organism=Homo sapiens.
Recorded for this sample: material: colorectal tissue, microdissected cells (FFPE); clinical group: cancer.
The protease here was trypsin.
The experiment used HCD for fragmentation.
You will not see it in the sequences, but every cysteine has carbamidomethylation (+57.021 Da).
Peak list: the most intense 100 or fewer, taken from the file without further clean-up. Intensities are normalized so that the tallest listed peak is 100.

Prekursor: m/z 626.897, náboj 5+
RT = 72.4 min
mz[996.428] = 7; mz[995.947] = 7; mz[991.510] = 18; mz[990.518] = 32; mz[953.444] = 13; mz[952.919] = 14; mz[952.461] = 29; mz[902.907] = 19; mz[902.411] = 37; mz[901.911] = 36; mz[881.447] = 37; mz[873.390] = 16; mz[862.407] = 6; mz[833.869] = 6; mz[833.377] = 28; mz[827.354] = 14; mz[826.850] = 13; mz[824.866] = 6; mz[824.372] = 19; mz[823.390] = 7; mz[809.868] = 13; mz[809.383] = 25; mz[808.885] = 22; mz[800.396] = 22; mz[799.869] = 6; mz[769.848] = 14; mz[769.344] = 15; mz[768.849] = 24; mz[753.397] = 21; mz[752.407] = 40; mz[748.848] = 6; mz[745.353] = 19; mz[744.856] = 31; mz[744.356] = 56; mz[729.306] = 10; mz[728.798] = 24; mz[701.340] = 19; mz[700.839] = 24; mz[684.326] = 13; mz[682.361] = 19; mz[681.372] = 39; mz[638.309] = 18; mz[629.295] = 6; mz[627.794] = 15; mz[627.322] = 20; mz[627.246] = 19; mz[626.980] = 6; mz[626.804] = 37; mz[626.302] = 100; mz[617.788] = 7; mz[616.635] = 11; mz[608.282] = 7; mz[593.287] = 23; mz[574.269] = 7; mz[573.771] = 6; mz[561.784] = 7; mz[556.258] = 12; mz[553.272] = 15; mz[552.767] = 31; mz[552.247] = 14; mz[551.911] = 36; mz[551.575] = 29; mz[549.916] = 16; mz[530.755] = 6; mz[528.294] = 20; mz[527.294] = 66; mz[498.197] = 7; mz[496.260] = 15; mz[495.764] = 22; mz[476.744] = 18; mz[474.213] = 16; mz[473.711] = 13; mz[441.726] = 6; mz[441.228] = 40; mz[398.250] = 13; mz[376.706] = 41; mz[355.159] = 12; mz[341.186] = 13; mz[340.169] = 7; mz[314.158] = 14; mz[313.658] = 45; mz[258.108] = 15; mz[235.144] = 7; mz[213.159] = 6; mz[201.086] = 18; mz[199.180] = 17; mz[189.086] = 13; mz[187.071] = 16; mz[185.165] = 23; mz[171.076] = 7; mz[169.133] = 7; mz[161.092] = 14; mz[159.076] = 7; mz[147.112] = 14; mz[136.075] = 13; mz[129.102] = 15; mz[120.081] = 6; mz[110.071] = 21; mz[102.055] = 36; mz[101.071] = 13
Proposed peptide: ARVAEPGAEATSSTGEESGSEHPPAVPMHNK [99%]
Molecular formula: C129H204N40O49S | Monoisotopic mass: 3129.4422 Da | Explained intensity: 52% | Bonds covered: 15 of 30 | Protein match: Ribosomal RNA processing protein 1 homolog B (RRP1B, Q14684) | Protein positions: 441-471 | Protein's organism: Homo sapiens
Peaks accounted for: 102.055 [imm(E)], 110.071 [imm(H)], 129.102 [y(1)-18], 147.112 [y(1)], 159.076 [internal TG], 161.092 [internal TS-28], 171.076 [internal TS-18], 187.071 [internal GE], 189.086 [internal TS], 201.086 [internal AE], 258.108 [internal GAE], 313.658 [y(5)(2+)], 314.158 [y(5)(2+) M+1], 341.186 [b(7)(2+)], 355.159 [internal AEPG], 376.706 [b(8)(2+)], 398.250 [b(4)], 441.228 [b(9)(2+)], 441.726 [b(9)(2+) M+1], 476.744 [b(10)(2+)], 495.764 [y(9)(2+)], 496.260 [internal PAVPM], 527.294 [b(5)], 528.294 [b(5) M+1], 561.784 [b(12)-18(2+)], 681.372 [b(7)], 684.326 [b(15)-18(2+)], 700.839 [y(13)(2+)], 701.340 [y(13)(2+) M+1], 744.356 [y(14)(2+)], 744.856 [y(14)(2+) M+1], 745.353 [y(14)(2+) M+2], 748.848 [b(16)-18(2+)], 752.407 [b(8)], 799.869 [y(15)-18(2+)], 808.885 [y(15)(2+)], 809.383 [y(15)(2+) M+1], 873.390 [y(16)(2+)], 881.447 [b(9)], 901.911 [y(17)(2+)], 902.411 [y(17)(2+) M+1], 902.907 [y(17)(2+) M+2], 990.518 [y(9)], 995.947 [y(19)(2+)]